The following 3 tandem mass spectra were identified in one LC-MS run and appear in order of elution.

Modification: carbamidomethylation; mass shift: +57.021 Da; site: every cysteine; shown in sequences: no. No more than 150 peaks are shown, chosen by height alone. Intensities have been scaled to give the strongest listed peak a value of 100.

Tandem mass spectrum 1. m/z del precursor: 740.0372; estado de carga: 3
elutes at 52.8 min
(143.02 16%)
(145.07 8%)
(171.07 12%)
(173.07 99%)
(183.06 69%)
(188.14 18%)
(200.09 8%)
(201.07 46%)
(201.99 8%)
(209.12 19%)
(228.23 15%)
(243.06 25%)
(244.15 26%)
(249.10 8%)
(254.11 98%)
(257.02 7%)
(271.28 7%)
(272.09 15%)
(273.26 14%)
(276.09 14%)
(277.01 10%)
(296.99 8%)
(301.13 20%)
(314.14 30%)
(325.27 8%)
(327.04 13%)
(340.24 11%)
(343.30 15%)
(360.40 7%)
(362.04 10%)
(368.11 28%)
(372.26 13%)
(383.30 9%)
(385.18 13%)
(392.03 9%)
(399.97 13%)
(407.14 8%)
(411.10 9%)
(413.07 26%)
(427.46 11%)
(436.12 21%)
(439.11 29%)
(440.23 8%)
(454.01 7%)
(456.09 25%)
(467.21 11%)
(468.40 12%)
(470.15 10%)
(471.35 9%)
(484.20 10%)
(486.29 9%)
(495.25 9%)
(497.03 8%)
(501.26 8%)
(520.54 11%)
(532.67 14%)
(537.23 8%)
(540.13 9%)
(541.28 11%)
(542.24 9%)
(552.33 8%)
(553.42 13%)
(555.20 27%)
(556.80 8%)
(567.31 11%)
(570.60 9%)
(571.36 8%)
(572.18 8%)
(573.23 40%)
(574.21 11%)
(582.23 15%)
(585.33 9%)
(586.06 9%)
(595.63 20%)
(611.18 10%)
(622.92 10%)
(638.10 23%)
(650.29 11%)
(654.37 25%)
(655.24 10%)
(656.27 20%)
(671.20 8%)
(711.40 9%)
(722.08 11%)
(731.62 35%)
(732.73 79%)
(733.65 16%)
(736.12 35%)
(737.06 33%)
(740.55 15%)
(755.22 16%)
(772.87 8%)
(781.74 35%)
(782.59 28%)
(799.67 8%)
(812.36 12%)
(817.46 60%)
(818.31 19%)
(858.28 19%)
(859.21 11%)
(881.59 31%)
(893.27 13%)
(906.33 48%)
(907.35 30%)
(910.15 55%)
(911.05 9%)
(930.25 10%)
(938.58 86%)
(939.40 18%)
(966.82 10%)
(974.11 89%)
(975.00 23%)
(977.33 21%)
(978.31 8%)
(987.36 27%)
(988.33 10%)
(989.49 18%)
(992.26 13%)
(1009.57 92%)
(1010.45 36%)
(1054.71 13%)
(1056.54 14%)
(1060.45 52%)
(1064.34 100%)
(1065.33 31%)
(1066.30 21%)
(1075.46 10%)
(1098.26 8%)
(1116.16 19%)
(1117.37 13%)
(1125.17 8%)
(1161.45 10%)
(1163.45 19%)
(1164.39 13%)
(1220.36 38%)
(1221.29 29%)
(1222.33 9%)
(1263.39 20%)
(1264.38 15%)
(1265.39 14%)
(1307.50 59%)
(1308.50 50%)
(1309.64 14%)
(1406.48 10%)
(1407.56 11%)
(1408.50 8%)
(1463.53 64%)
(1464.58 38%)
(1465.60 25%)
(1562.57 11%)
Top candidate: VTAAGGQAVGVSGVSAGIYHCEK - 99%
Order taken from the database: G17-I18, E22-K23
Identified fragments: 173.07 [a2+], 183.06 [b2-H2O+], 201.07 [b2+], 244.15 [a3+], 254.11 [b3-H2O+], 272.09 [b3+], 276.09 [y2+], 399.97 [b5+], 436.12 [y3+], 439.11 [b6-H2O+], 440.23 [b6-H2O+ isotope], 454.01 [y7++], 456.09 [b11++], 573.23 [y4+], 574.21 [y4+ isotope], 585.33 [b7+], 654.37 [y12++], 656.27 [b8+], 732.73 [y14++ or b18-H2O++], 736.12 [y5+], 755.22 [b9+], 772.87 [y15-H2O++], 781.74 [y15++], 812.36 [b10+], 817.46 [y16++], 881.59 [y17++], 906.33 [y7+], 907.35 [y7+ isotope], 910.15 [y18++], 938.58 [y19++], 974.11 [y20++], 977.33 [y8+], 978.31 [y8+ isotope], 1009.57 [y21++], 1060.45 [y22++], 1064.34 [y9+], 1065.33 [y9+ isotope], 1163.45 [y10+], 1164.39 [y10+ isotope], 1220.36 [y11+], 1221.29 [y11+ isotope], 1307.50 [y12+], 1308.50 [y12+ isotope], 1406.48 [y13+], 1463.53 [y14+], 1464.58 [y14+ isotope], 1562.57 [y15+]

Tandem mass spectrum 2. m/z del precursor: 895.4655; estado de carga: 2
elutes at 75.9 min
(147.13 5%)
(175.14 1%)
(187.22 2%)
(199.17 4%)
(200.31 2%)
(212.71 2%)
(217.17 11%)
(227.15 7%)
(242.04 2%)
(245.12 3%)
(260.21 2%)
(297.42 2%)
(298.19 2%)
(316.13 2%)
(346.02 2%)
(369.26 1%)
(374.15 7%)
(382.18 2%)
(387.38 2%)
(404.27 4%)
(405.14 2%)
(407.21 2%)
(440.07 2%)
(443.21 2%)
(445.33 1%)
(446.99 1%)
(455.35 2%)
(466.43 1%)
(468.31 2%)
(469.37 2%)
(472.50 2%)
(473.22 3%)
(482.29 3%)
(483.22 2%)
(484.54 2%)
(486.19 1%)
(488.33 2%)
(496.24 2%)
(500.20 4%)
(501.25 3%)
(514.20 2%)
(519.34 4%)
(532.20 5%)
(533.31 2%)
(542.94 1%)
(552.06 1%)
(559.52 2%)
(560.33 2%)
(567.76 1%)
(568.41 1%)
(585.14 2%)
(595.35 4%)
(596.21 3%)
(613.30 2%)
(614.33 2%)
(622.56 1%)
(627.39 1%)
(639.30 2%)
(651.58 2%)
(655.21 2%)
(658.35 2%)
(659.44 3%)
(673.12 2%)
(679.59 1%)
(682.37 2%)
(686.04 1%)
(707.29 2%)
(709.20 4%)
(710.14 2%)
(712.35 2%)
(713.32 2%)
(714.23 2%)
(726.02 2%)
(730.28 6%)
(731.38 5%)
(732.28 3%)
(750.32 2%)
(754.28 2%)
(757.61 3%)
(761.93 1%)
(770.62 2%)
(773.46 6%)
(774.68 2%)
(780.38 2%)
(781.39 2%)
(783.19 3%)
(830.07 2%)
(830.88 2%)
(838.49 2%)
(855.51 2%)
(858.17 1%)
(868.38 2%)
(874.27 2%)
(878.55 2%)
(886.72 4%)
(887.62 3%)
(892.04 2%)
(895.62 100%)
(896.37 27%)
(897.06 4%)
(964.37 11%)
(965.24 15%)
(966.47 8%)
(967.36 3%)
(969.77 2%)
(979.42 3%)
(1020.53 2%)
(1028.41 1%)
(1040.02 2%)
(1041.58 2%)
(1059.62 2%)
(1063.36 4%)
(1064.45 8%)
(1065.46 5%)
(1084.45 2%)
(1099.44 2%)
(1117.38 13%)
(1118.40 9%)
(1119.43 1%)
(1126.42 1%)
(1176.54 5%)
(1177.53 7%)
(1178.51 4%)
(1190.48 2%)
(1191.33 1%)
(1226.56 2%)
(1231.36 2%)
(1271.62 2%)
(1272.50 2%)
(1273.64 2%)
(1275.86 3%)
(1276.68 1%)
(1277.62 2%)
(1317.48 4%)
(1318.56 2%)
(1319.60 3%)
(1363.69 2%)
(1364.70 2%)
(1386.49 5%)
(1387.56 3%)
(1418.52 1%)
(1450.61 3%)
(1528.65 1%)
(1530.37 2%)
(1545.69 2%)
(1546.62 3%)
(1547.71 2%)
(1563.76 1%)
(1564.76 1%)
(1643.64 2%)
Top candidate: MIEVSIPVRMDDGSLK - 99%
Order taken from the database: M1-I2, V8-D11, G13-S14
Identified fragments: 147.13 [y1+], 217.17 [a2+], 227.15 [b2-H2O+], 245.12 [b2+], 260.21 [y2+], 346.02 [a3+], 374.15 [b3+], 404.27 [y4+], 445.33 [a4+], 455.35 [b4-H2O+], 473.22 [b4+], 519.34 [y5+], 532.20 [a5+], 559.52 [y10++], 560.33 [b5+], 773.46 [y14++], 886.72 [precursor-H2O++], 1020.53 [y9+], 1117.38 [y10+], 1118.40 [y10+ isotope], 1271.62 [b11+], 1317.48 [y12+], 1318.56 [y12+ isotope], 1545.69 [y14+], 1546.62 [y14+ isotope]

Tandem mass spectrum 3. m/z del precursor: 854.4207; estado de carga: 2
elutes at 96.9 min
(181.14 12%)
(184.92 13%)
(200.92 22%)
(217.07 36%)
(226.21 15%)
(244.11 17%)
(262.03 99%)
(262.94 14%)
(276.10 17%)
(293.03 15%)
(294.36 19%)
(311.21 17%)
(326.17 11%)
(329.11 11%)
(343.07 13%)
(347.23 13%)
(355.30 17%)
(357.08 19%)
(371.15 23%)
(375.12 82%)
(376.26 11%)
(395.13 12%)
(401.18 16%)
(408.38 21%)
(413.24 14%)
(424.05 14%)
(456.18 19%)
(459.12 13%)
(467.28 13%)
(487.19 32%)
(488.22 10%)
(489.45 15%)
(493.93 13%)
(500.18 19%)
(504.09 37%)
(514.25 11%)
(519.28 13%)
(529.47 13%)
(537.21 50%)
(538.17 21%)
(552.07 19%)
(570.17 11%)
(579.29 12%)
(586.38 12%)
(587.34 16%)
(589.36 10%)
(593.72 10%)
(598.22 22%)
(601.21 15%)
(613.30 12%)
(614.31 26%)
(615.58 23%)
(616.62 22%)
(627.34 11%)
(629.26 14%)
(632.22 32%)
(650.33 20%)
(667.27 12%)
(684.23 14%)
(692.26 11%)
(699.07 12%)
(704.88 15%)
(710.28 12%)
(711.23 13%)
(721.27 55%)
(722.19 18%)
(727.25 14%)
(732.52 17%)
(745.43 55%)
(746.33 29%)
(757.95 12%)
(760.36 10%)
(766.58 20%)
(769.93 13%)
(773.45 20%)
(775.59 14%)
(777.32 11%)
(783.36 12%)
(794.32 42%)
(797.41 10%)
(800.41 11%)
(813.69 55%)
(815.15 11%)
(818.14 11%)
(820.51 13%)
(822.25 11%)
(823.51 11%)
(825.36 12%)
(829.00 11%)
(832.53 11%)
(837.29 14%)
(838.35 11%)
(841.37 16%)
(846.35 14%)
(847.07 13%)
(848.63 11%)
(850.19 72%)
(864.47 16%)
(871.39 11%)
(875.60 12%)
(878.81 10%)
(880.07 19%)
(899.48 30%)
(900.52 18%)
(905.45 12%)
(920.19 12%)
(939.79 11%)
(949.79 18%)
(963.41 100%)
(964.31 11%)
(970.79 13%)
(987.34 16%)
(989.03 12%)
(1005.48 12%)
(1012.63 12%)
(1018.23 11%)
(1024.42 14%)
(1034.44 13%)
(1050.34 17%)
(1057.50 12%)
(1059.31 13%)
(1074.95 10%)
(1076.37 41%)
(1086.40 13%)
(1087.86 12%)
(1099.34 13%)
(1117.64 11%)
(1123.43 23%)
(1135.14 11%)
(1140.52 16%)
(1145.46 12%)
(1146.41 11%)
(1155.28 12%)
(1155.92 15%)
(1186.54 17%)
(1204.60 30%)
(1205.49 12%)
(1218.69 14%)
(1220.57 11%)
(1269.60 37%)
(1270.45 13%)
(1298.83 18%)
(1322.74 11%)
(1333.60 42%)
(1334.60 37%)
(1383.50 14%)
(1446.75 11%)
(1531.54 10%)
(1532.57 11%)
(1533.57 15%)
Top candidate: M[Oxidation]NIEQILEAIENM[Oxidation]K - 99%
Order taken from the database: M1-N2, E11-K14
Identified fragments: 244.11 [b2-H2O+], 262.03 [b2+], 276.10 [y2-H2O+], 357.08 [b3-H2O+], 375.12 [b3+], 376.26 [b3+ isotope], 487.19 [b4-NH3+], 488.22 [b4-NH3+ isotope], 504.09 [b4+], 537.21 [y4+], 538.17 [y4+ isotope], 632.22 [b5+], 650.33 [y5+], 721.27 [y6+], 722.19 [y6+ isotope], 727.25 [b6-H2O+], 745.43 [b6+], 746.33 [b6+ isotope], 841.37 [b7-NH3+], 850.19 [y7+], 963.41 [y8+], 964.31 [y8+ isotope], 987.34 [b8+], 1076.37 [y9+], 1186.54 [y10-H2O+], 1204.60 [y10+], 1205.49 [y10+ isotope], 1333.60 [y11+], 1334.60 [y11+ isotope], 1446.75 [y12+]

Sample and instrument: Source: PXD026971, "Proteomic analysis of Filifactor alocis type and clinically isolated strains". Organism: Filifactor alocis. The peptides come from proteins digested with trypsin. Instrument: Orbitrap Fusion; fragmentation: HCD. Expect fragment mass errors of up to 0.5 m/z.